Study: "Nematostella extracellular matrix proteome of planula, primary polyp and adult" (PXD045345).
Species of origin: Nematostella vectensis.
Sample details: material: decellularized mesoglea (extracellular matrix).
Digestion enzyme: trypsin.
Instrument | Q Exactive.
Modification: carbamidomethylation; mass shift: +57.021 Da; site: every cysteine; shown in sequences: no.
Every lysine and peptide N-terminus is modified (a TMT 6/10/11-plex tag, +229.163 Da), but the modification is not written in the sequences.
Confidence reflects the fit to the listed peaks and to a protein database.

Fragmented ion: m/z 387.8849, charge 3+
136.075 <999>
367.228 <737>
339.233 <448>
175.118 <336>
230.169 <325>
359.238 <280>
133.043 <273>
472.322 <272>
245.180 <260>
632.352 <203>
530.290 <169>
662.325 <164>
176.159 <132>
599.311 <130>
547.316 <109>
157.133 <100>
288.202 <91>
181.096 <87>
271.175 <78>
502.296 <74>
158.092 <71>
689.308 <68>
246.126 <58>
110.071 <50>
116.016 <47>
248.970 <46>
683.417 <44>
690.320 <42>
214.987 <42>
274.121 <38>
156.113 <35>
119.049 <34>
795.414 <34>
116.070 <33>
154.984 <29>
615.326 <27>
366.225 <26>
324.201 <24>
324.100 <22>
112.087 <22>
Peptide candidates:
  HYCLAIR (prob. 0.99)
Mods: only the fixed ones; Formula: C49[13C]4H85N14[15N]O12S; Theoretical neutral mass: 1160.6327 Da; Bond coverage: 6 of 6; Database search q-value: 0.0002; Protein: Vacuolar protein sorting-associated protein 16 homolog (NEMVEDRAFT_v1g228040, A7RHU4); Protein's organism: Nematostella vectensis; Neutral mass: 1160.633 Da; Order not shown by the fragments: none
Peak labels:
175.118 y1+ +R
288.202 y2+ +I
359.238 y3+ +A
472.322 y4+ +L
632.352 y5+ +C
795.414 y6+ +Y
367.228 b1+ +H
530.290 b2+ +Y
690.320 b3+ +C
158.092 y1-NH3+
271.175 y2-NH3+
615.326 y5-NH3+
339.233 a1+
502.296 a2+
662.325 a3+
246.126 internal CL-CO
274.121 internal CL
324.100 internal YC
110.071 immonium H
112.087 immonium R-NH3
133.043 immonium C(cam)
136.075 immonium Y
230.169 cleaved tag